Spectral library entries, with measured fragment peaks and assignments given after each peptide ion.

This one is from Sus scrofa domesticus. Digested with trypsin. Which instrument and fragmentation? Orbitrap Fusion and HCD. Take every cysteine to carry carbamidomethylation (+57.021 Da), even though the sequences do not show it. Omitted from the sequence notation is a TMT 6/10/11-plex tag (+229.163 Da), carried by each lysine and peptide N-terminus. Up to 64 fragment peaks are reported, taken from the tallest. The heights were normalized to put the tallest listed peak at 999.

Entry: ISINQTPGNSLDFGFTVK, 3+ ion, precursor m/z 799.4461
(110.071 110);
(120.081 212) imm F;
(136.075 278);
(173.149 61);
(173.492 562);
(175.119 61);
(183.149 66);
(230.170 975) tag ion;
(248.180 246);
(269.124 91) int PGN;
(315.259 161) a1;
(329.238 59);
(343.254 253) b1;
(356.155 73) int PGNS;
(376.275 999) y1;
(428.306 60);
(430.285 182) b2;
(444.302 67);
(472.296 366);
(473.328 87);
(475.343 331) y2;
(487.305 67);
(489.359 62);
(504.334 214);
(543.369 120) b3;
(571.364 185);
(576.391 239) y3;
(584.267 103) int PGNSLD;
(617.416 248);
(622.412 297);
(642.400 168);
(657.369 86);
(657.414 151) b4;
(670.404 58);
(701.439 68);
(723.459 123) y4;
(730.500 232);
(735.492 58);
(756.443 284);
(757.497 72);
(780.478 268) y5;
(785.470 215) b5;
(791.004 78);
(791.501 262);
(820.440 138);
(841.534 60);
(842.494 64);
(843.583 73);
(858.522 98) a6;
(868.505 58) b6-H2O;
(869.525 317);
(886.517 339) b6;
(927.549 119) y6;
(957.626 145);
(982.610 279);
(1028.662 221);
(1042.572 115) y7;
(1095.691 117);
(1127.729 101);
(1256.772 108);
(1369.854 61);
(1440.887 80);
(1441.892 163);
(1443.898 110)
P(correct): 99%

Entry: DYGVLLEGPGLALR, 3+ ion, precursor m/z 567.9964
(102.055 54) imm E;
(110.071 44);
(136.076 28) imm Y;
(149.559 33);
(155.081 62) int GP;
(157.133 28) int LA-CO;
(158.092 32) y1-NH3;
(175.119 177) y1;
(185.128 25) int LA;
(199.180 50) int LL-CO;
(212.103 35) int GPG;
(215.139 55) int LE-CO;
(227.175 23) int LL;
(230.170 99) tag ion;
(242.149 23) int GLA;
(243.134 60) int LE;
(248.180 93);
(266.113 20);
(268.165 43) int PGL;
(271.176 32) y2-NH3;
(288.203 44) y2;
(295.140 21);
(297.192 37);
(313.703 108) y6 2+;
(323.135 38);
(339.202 52) int PGLA;
(342.214 35) y7 2+;
(343.254 32);
(345.197 122) b1;
(359.240 114) y3;
(368.229 26);
(376.275 107);
(408.223 24);
(436.218 23);
(447.312 111);
(456.337 35);
(472.323 54) y4;
(480.265 35) a2;
(499.290 22);
(507.258 21);
(508.260 82) b2;
(529.345 221) y5;
(537.285 28) a3;
(560.396 34);
(564.280 19);
(565.281 532) b3;
(609.374 24) y6-NH3;
(626.397 286) y6;
(636.354 350) a4;
(663.355 34);
(664.349 999) b4;
(666.399 25);
(683.418 510) y7;
(688.333 86);
(734.428 112);
(749.437 75) a5;
(777.432 638) b5;
(794.450 77) y8-H2O;
(801.418 42);
(812.460 327) y8;
(890.516 85) b6;
(925.544 109) y9;
(930.459 54);
(1019.560 25) b7
P(correct): 99%

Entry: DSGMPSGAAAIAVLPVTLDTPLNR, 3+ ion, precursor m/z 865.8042
(110.071 52);
(120.080 122);
(136.075 76);
(157.133 60);
(167.081 56);
(169.133 131);
(173.495 297);
(175.118 137) y1;
(183.148 57);
(185.128 60);
(187.143 57);
(197.128 86);
(211.143 83);
(224.102 92);
(230.169 386) tag ion;
(248.180 100);
(280.165 75) int PVT-H2O;
(298.175 54) int PVT;
(313.150 58) int PSGA;
(325.186 118) int PLN;
(376.275 327);
(384.187 150) int PSGAA;
(392.759 179);
(422.196 454);
(424.254 86);
(429.714 54);
(431.201 165);
(433.296 95);
(447.312 58);
(455.223 261) int PSGAAA;
(457.714 76);
(466.720 999);
(489.249 93) b3;
(489.358 69);
(493.234 54);
(499.297 154) y4;
(502.238 824);
(537.757 404);
(556.319 132);
(590.407 68);
(592.296 77) a4;
(594.799 54);
(600.345 489) y5;
(620.290 875) b4;
(643.360 137);
(676.315 141);
(687.458 99);
(715.373 109) y6;
(756.441 73);
(784.510 253);
(789.400 96);
(828.456 62) y7;
(861.394 227) b7;
(929.503 148) y8;
(932.431 190) b8;
(942.506 73);
(1003.469 211) b9;
(1074.505 461) b10;
(1108.607 61);
(1125.623 819) y10;
(1158.582 68);
(1238.705 126) y11;
(1259.636 64);
(1337.774 71) y12
P(correct): 99%

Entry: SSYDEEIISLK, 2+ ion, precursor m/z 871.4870
(110.071 75);
(120.081 46);
(136.075 62) imm Y;
(149.538 45);
(149.547 82);
(149.556 195);
(149.567 122);
(149.577 88);
(149.586 47);
(173.149 69);
(173.491 47);
(175.119 97);
(176.159 71);
(188.159 79);
(230.157 58);
(230.170 999) tag ion;
(248.180 168);
(317.202 104) b1;
(330.234 65);
(358.228 86);
(376.275 586) y1;
(390.208 55);
(404.235 47) b2;
(423.812 56);
(429.730 79);
(487.307 51);
(489.359 199) y2;
(494.315 108);
(504.335 61);
(511.341 45);
(529.833 77);
(553.340 59);
(565.354 85);
(565.853 101);
(576.391 219) y3;
(587.428 51);
(588.429 71);
(622.801 93);
(640.386 47);
(652.374 101);
(654.799 54);
(658.463 48);
(682.324 227) b4;
(689.474 139) y4;
(704.449 86);
(790.440 49);
(802.559 48) y5;
(811.368 112) b5;
(839.493 388);
(862.478 130) p-H2O 2+;
(911.505 69);
(939.496 62);
(940.407 277) b6;
(987.626 55);
(1038.574 55);
(1053.491 169) b7;
(1060.645 58) y7;
(1090.567 46);
(1166.573 95) b8;
(1226.696 90);
(1227.195 165);
(1585.849 91);
(1595.493 71);
(1595.782 58)
P(correct): 99%

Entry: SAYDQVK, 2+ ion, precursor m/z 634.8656
(110.071 129);
(120.081 31);
(136.076 61) imm Y;
(155.126 33);
(158.092 38);
(158.129 29);
(173.149 89);
(173.493 298);
(175.119 80);
(175.156 44);
(176.159 93);
(186.153 72);
(188.159 85);
(230.157 29);
(230.170 999) tag ion;
(248.165 32);
(248.180 829);
(289.207 84) a1;
(317.202 208) b1;
(360.244 99) a2;
(376.275 508) y1;
(380.258 35);
(388.239 229) b2;
(394.257 65);
(415.778 29);
(429.776 60);
(465.294 72);
(475.343 142) y2;
(505.318 82);
(523.307 53) a3;
(529.815 76);
(551.302 126) b3;
(568.329 36);
(586.374 78) y3-NH3;
(593.844 31);
(603.401 367) y3;
(604.397 117);
(614.330 29);
(625.860 101) p-H2O 2+;
(630.024 30);
(651.357 211);
(666.328 656) b4;
(700.896 34);
(718.427 127) y4;
(719.417 69);
(766.392 65) a5;
(794.386 319) b5;
(838.466 33);
(865.464 72) a6;
(873.982 59);
(874.482 95);
(875.986 85);
(881.490 133) y5;
(893.454 162) b6;
(911.466 66);
(952.527 105) y6;
(1039.559 137);
(1092.585 28);
(1093.576 49);
(1094.583 53);
(1110.594 235);
(1111.595 426);
(1113.603 356);
(1114.604 409)
P(correct): 99%